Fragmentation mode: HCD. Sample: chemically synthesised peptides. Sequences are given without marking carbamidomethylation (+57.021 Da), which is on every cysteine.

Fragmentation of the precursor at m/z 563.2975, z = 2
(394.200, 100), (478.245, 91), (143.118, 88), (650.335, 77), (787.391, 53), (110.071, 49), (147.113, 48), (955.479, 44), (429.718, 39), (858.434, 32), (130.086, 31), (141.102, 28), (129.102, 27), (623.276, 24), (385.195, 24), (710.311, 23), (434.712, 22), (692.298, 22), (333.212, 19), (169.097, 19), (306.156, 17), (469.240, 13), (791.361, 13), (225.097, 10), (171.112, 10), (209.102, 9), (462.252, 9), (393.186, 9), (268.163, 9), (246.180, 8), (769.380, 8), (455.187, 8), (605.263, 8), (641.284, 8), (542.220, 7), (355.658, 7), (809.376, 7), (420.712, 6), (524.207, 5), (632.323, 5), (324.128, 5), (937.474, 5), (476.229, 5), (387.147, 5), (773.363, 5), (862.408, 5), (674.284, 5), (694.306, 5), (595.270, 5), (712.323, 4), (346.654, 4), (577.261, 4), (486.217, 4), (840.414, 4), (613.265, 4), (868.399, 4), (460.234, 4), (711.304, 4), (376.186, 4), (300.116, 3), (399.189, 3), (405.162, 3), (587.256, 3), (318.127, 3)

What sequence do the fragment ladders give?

Precursor: m/z 563.2975; charge: 2+; neutral mass: 1124.580 Da.

Beginning at water plus a proton (19.018), read the y ions from the C-terminus:
y1 147.113: +128.095 = K
y2 246.180: +99.067 = V
y3 333.212: +87.032 = S
y4 462.252: +129.040 = E
y6 650.335: +188.083 = a gap consistent with S + T
y7 787.391: +137.056 = H
y8 858.434: +71.043 = A
y9 955.479: +97.045 = P
Last y ion to whole peptide (MH+): 170.11 = a gap consistent with A + V, or G + L/I

b ladder, starting at 1.007 for a proton, read from the N-terminus:
b2 171.112: +170.105 = a gap consistent with A + V, or G + L/I
b3 268.163: +97.051 = P

What the steps support is (170.105 Da)PAH(188.083 Da)ESVK; they leave the rest open.

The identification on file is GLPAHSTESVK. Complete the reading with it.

GL accounts for the 170.105 gap (calc. 170.106).
ST accounts for the 188.083 gap (calc. 188.080).
The peptide's calculated mass is 1124.583 Da.

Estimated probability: 99%
What each peak is:
mz,ion
110.071,immonium H
129.102,y1-H2O
130.086,y1-NH3
141.102,internal PA-CO
143.118,a2
147.113,y1
169.097,internal PA
171.112,b2
209.102,internal AH
225.097,internal HS
246.180,y2
268.163,b3
300.116,internal STE-H2O
306.156,internal PAH
318.127,internal STE
333.212,y3
385.195,y7-H2O^2
393.186,internal PAHS
394.200,y7^2
405.162,internal STES
420.712,y8-H2O^2
429.718,y8^2
455.187,internal HSTE
462.252,y4
469.240,y9-H2O^2
478.245,y9^2
623.276,internal PAHSTE
632.323,y6-H2O
650.335,y6
769.380,y7-H2O
787.391,y7
840.414,y8-H2O
858.434,y8
862.408,b9-H2O
937.474,y9-H2O
955.479,y9